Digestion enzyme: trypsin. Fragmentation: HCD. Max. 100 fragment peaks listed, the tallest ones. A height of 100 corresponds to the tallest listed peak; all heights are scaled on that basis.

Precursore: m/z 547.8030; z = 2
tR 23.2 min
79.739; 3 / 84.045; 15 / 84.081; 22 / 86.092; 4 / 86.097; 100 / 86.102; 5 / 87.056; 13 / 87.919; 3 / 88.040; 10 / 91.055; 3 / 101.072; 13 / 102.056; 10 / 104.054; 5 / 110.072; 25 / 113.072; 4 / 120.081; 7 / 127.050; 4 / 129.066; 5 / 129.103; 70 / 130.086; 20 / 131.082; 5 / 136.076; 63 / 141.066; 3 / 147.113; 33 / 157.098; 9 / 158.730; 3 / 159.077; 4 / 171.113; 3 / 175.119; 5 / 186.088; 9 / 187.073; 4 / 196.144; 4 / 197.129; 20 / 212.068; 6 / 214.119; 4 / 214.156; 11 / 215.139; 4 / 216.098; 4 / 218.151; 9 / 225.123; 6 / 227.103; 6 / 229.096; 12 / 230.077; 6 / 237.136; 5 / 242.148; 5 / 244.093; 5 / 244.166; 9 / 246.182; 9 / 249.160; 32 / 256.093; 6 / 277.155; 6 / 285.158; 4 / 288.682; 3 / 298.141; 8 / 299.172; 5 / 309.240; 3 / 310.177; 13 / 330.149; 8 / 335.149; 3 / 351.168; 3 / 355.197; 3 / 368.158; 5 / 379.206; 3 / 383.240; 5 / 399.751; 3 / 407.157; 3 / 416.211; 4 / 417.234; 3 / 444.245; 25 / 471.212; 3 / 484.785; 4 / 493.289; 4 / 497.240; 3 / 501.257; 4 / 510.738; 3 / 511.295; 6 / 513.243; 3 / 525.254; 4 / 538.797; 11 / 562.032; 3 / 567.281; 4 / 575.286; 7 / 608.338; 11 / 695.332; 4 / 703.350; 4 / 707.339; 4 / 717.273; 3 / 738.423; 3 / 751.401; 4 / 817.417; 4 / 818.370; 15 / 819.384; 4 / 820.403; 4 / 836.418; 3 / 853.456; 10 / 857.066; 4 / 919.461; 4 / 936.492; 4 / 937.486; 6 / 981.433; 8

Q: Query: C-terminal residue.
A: Lysine, K.

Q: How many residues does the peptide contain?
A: Residues: 9.

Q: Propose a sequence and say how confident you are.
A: QLDNLQHVK, 99%

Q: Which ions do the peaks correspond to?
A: [(147.113, "y1+ +K"), (246.182, "y2+ +V"), (383.240, "y3+ +H"), (511.295, "y4+ +Q"), (738.423, "y6+ +NL"), (853.456, "y7+ +D"), (242.148, "b2+ +QL"), (471.212, "b4+ +DN"), (129.103, "y1-H2O+"), (130.086, "y1-NH3+"), (493.289, "y4-H2O+"), (836.418, "y7-NH3+"), (225.123, "b2-NH3+"), (567.281, "b5-NH3+"), (695.332, "b6-NH3+"), (416.211, "b7-H2O++"), (101.072, "a1+"), (214.156, "a2+"), (538.797, "precursor-H2O++"), (379.206, "int(LQH)"), (84.045, "imm Q-NH3"), (84.081, "imm K-NH3"), (86.097, "imm L/I"), (87.056, "imm N"), (88.040, "imm D"), (110.072, "imm H")]

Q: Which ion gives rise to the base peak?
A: m/z 86.097 is identified as imm L/I, representing the immonium ion of leucine or isoleucine.

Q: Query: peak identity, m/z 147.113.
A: The ion at m/z 147.113 is y1+, corresponding to the last residue (K), charge 1+.